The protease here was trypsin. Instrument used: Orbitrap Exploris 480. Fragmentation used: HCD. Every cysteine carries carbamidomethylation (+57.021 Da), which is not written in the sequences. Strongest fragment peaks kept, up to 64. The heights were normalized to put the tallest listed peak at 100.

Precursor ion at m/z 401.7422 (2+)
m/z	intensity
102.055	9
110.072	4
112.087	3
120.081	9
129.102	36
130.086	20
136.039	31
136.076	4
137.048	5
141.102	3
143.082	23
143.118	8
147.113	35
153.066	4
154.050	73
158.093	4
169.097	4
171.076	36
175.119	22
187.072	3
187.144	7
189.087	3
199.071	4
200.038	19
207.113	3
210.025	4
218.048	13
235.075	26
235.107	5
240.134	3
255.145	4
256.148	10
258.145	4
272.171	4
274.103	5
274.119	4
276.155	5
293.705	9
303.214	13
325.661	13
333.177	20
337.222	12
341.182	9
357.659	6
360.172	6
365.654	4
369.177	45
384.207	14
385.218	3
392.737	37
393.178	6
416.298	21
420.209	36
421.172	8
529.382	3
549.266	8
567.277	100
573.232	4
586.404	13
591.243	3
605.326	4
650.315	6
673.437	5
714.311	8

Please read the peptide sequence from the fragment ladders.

The 2+ precursor ion, m/z 401.7422, has neutral mass 801.470 Da.

We read the y series from the C-terminus, starting from water plus a proton (19.018):
y1 175.119: +156.101 = R
y2 303.214: +128.095 = K
y3 416.298: +113.084 = L/I
y4 529.382: +113.084 = L/I
y5 586.404: +57.022 = G
y6 673.437: +87.033 = S
Spacing between the final y ion and MH+: 129.04 = E

The matched peptide reads ESGIIKR and has a calculated mass of 801.471 Da. The ladders do not distinguish L from I.

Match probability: 99%
Annotation: 102.055 a1 | 112.087 immonium R-17 | 158.093 y1-17 | 175.119 y1 | 189.087 a2 | 199.071 b2-18 | 240.134 int(SGI-18) | 258.145 int(SGI) | 274.103 b3 | 293.705 y5(2+) | 303.214 y2 | 337.222 y6(2+) | 369.177 b4-18 | 392.737 p-18(2+) | 416.298 y3 | 529.382 y4 | 586.404 y5 | 673.437 y6